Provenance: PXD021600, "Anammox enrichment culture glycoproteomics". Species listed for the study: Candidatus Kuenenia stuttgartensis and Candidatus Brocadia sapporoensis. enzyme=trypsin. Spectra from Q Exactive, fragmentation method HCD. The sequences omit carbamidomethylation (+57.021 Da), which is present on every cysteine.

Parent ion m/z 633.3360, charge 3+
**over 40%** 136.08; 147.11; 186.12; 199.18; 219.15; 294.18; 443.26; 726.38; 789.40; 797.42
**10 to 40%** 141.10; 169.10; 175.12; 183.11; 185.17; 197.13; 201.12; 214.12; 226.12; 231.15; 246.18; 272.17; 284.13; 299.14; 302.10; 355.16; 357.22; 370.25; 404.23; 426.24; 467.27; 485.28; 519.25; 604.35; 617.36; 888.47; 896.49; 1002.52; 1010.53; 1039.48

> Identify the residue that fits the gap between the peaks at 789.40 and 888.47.
The spacing comes out at 99.07. That corresponds to valine (V), residue mass 99.07.

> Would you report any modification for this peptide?
No, there is none to report.

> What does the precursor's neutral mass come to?
Taking the proton mass 1.00728 off the m/z and then multiplying by 3 gives 1896.986 Da.

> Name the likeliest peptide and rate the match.
1) KISNPADAVNVGDELEVK (prob. 0.99)

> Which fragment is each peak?
* 789.40 = y7
* 797.42 = b8
* 147.11 = y1
* 726.38 = b7
* 443.26 = b4
* 246.18 = y2
* 284.13 = internal PAD
* 1002.52 = y9
* 426.24 = b4-17
* 896.49 = b9
* 1010.53 = b10
* 357.22 = y3-18
* 355.16 = internal PADA
* 617.36 = y5
* 302.10 = internal GDE
* 888.47 = y8